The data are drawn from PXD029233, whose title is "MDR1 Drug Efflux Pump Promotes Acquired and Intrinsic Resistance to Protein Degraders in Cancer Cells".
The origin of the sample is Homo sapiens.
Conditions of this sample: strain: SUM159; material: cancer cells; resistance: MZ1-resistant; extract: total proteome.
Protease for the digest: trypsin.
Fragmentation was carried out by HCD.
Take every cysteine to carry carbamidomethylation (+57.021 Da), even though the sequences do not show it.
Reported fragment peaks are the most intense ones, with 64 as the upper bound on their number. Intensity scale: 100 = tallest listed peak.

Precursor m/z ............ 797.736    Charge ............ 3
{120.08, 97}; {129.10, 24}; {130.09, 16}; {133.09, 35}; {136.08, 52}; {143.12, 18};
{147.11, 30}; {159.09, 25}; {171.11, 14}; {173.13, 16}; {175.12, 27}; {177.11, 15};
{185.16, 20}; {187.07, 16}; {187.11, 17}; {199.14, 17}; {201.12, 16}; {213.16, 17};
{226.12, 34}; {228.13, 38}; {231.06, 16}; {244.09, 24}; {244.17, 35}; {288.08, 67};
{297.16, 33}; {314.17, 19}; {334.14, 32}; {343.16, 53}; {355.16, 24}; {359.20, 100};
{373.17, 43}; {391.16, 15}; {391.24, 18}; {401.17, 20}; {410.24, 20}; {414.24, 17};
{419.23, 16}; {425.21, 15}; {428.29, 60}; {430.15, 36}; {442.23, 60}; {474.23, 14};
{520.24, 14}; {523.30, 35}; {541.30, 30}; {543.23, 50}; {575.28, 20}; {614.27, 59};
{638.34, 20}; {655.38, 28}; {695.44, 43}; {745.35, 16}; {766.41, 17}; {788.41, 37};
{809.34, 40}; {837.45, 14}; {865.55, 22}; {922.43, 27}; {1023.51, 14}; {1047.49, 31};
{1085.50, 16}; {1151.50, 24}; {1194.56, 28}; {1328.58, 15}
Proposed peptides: {"VQDVVPQALLDQYLSM(ox)TDPSR": 0.99}
Mods: oxidation on M16
Chemical formula: C103H167N27O36S
Theoretical neutral mass: 2390.1788 Da
Matched intensity: 36%
Precursor neutral mass: 2390.186 Da
Residues the ladder does not order: V1-Q2, P6-Q7, D11-Q12, S15-M16, P19-S20
Identified fragments:
y3 359.20
b4 442.23
b3 343.16
Imm-Y 136.08
y7 809.34
b2 228.13
int(PQA) 297.16
b5 541.30
y1 175.12
y8 922.43
int(PQAL) 410.24
y5 575.28
int(TDPS) 401.17
int(DVV) 314.17
b7 766.41
a4 414.24
y7-CH4SO 745.35
y9 1085.50
y11 1328.58
b4-NH3 425.21
b8 837.45
y4 474.23
int(LDQY) 520.24